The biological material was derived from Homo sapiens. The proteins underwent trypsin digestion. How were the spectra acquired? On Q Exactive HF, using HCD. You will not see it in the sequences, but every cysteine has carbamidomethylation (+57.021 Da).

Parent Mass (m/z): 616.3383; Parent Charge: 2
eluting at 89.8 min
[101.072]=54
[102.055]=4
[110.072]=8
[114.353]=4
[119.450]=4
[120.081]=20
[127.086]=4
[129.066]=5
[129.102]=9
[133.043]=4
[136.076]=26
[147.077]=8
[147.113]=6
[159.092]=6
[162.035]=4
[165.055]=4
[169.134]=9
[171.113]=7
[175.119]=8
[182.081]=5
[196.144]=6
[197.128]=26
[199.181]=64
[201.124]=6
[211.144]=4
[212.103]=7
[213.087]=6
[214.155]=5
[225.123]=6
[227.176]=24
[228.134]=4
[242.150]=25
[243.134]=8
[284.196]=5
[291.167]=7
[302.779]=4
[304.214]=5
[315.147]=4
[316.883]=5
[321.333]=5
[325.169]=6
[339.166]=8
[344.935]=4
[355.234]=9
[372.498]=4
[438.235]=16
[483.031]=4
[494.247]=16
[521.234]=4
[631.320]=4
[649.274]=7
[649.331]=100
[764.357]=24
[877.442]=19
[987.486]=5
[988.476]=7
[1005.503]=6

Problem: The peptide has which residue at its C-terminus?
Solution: It is lysine (K).

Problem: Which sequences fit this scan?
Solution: LLQIDPNFGSK (prob. 0.99)

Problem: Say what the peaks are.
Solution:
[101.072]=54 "Q immonium"
[102.055]=4 "unassigned"
[110.072]=8 "unassigned"
[114.353]=4 "unassigned"
[119.450]=4 "unassigned"
[120.081]=20 "F immonium"
[127.086]=4 "unassigned"
[129.066]=5 "unassigned"
[129.102]=9 "y1-H2O"
[133.043]=4 "unassigned"
[136.076]=26 "unassigned"
[147.077]=8 "unassigned"
[147.113]=6 "y1"
[159.092]=6 "unassigned"
[162.035]=4 "unassigned"
[165.055]=4 "unassigned"
[169.134]=9 "unassigned"
[171.113]=7 "unassigned"
[175.119]=8 "unassigned"
[182.081]=5 "unassigned"
[196.144]=6 "unassigned"
[197.128]=26 "unassigned"
[199.181]=64 "a2"
[201.124]=6 "unassigned"
[211.144]=4 "unassigned"
[212.103]=7 "int PN"
[213.087]=6 "int DP"
[214.155]=5 "int LQ-CO"
[225.123]=6 "unassigned"
[227.176]=24 "b2"
[228.134]=4 "unassigned"
[242.150]=25 "int LQ"
[243.134]=8 "unassigned"
[284.196]=5 "unassigned"
[291.167]=7 "y3"
[302.779]=4 "unassigned"
[304.214]=5 "unassigned"
[315.147]=4 "unassigned"
[316.883]=5 "unassigned"
[321.333]=5 "unassigned"
[325.169]=6 "y6++"
[339.166]=8 "unassigned"
[344.935]=4 "unassigned"
[355.234]=9 "b3"
[372.498]=4 "unassigned"
[438.235]=16 "y4"
[483.031]=4 "unassigned"
[494.247]=16 "y9-H2O++"
[521.234]=4 "unassigned"
[631.320]=4 "y6-H2O"
[649.274]=7 "unassigned"
[649.331]=100 "y6"
[764.357]=24 "y7"
[877.442]=19 "y8"
[987.486]=5 "y9-H2O"
[988.476]=7 "y9-NH3"
[1005.503]=6 "y9"